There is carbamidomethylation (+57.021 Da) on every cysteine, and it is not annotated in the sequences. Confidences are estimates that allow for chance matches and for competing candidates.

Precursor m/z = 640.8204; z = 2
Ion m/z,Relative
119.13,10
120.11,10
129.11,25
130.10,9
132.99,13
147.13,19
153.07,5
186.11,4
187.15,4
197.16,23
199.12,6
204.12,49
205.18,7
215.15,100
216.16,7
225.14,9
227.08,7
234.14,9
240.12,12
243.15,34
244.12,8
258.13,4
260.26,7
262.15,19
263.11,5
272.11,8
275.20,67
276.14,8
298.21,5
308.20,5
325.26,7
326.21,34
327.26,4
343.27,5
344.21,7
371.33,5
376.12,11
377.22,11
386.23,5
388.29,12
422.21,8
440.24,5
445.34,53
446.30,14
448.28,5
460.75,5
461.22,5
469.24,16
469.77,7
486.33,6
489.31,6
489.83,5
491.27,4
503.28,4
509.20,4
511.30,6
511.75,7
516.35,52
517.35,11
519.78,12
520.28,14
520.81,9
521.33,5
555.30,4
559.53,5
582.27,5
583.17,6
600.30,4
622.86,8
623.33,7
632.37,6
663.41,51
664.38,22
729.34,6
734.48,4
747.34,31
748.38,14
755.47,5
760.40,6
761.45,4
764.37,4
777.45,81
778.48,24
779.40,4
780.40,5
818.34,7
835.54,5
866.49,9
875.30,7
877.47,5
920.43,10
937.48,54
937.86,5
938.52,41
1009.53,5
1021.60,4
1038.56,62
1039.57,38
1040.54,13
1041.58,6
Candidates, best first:
1) ELTCNFAGLAGK (99%)
Calculated monoisotopic mass: 1279.6231 Da; Error: +2.5 ppm; Protein's organism: Nitrosopumilus maritimus
Fragment annotation: 215.15 a2 | 777.45 y8 | 275.20 y3 | 1038.56 y10 | 937.48 y9 | 445.34 y5 | 516.35 y6 | 663.41 y7 | 204.12 y2 | 1039.57 y10 iso1 | 243.15 b2 | 326.21 b3-H2O | 747.34 b6-H2O | 129.11 y1-H2O | 778.48 y8 iso1 | 664.38 y7 iso1 | 147.13 y1 | 469.24 y9++ | 748.38 b6-H2O iso1 | 446.30 y5 iso1 | 519.78 y10++ | 388.29 y4 | 517.35 y6 iso1 | 920.43 y9-NH3 | 120.11 imm F | 225.14 b2-H2O | 818.34 b7-H2O | 344.21 b3 | 760.40 y8-NH3 | 371.33 y4-NH3 | 187.15 y2-NH3 | 1021.60 y10-NH3 | 600.30 b5-H2O | 258.13 y3-NH3 | 186.11 y2-H2O

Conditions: Sample: Nitrosopumilus maritimus SCM1. Recorded for this sample: strain: SCM1; material: whole cells; medium: trace metal clean medium with 1 mM ammonia. The proteins were cleaved with trypsin. Data were collected on Orbitrap Fusion. Fragment tolerance: 0.5 m/z.